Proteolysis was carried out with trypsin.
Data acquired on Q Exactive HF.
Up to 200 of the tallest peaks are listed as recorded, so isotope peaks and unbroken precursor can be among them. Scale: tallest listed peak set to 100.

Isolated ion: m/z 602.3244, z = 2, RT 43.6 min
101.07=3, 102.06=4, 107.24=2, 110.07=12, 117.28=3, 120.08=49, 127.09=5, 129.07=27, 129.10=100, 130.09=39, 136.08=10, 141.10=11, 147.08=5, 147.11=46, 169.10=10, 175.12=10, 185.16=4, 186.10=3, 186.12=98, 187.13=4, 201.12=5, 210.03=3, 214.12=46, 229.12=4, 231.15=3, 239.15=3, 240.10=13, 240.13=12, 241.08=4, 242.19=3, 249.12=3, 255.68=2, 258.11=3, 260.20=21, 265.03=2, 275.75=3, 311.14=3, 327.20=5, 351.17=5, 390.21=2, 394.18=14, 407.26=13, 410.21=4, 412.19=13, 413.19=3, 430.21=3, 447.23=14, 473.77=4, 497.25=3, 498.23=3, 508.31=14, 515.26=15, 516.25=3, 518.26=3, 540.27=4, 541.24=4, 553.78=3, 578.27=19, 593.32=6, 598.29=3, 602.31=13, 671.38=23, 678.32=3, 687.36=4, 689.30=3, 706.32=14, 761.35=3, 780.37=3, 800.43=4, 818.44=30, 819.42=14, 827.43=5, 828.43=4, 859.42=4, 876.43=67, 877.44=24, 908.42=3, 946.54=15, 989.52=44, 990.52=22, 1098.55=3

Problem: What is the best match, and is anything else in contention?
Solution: EQKFYTFLK, 99%

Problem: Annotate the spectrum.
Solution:
147.11,y1
260.20,y2
407.26,y3
508.31,y4
671.38,y5
818.44,y6
946.54,y7
473.77,y7^2
258.11,b2
129.10,y1-H2O
130.09,y1-NH3
242.19,y2-H2O
800.43,y6-H2O
240.10,b2-H2O
241.08,b2-NH3
515.26,b4-H2O
516.25,b4-NH3
678.32,b5-H2O
780.37,b6-NH3
102.06,a1
593.32,precursor-H2O^2
394.18,FYT-H2O internal
412.19,FYT internal
101.07,immonium Q
120.08,immonium F
136.08,immonium Y
413.19,FYT internal+i
Likely also present: NVIGLQMGTNR/2 at m/z 601.82, with y1 175.12, b2 214.12, b3 327.20, y3 390.21, y4 447.23, y5 578.27, y6 706.32, y8 876.43, y9 989.52